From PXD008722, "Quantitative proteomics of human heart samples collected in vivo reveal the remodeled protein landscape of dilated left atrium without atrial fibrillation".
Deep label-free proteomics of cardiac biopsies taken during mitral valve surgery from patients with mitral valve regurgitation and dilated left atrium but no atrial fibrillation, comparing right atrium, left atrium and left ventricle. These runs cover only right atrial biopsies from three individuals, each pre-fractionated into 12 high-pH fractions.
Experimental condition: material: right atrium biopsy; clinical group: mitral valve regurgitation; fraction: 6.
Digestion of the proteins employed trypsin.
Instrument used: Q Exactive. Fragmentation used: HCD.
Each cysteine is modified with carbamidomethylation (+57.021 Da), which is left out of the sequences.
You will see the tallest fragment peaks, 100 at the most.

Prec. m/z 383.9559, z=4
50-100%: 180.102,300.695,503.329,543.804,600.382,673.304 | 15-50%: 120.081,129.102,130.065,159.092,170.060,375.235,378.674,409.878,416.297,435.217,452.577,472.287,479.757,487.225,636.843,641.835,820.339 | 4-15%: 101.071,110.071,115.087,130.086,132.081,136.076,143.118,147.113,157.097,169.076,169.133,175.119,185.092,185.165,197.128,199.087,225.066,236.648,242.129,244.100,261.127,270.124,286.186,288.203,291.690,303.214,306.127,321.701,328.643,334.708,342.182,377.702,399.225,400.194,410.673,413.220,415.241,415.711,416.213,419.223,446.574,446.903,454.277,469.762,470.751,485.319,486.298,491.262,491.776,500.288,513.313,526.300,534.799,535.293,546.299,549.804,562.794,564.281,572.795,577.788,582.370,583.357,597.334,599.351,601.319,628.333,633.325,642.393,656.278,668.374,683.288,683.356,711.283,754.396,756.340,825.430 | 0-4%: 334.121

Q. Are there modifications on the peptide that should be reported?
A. Yes, the peptide is modified: oxidation on M2.

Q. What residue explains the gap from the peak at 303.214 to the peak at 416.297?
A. The difference is 113.083, which corresponds to leucine or isoleucine (L/I), residue mass 113.084.

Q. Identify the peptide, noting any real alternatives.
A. IM[Oxidation]WSQRDPSLRK
Match confidence: 0.99

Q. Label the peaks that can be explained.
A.
y9++: 543.804
y5++: 300.695
y4: 503.329
y5: 600.382
internal SQRD: 487.225
W immonium: 159.092
y10++: 636.843
y3: 416.297
y1-H2O: 129.102
y8++: 500.288
b2-CH4SO: 197.128
b2: 261.127
y9-H2O++: 534.799
Q immonium: 101.071
y9-NH3++: 535.293
y10-NH3++: 628.333
internal PSLR: 454.277
y2: 303.214
internal QRD: 400.194
y1: 147.113
y5-NH3: 583.357
y4-H2O: 485.319
y1-NH3: 130.086
y5-H2O++: 291.690
y4-NH3: 486.298
y2-NH3: 286.186
y5-H2O: 582.370
y8-NH3++: 491.776
Probably mixed in: VLIAAHGNSLR/3 at m/z 384.23, with y1 175.119, y2 288.203, y3 375.235, y5 546.299, y6 683.356, y7 754.396, y8 825.430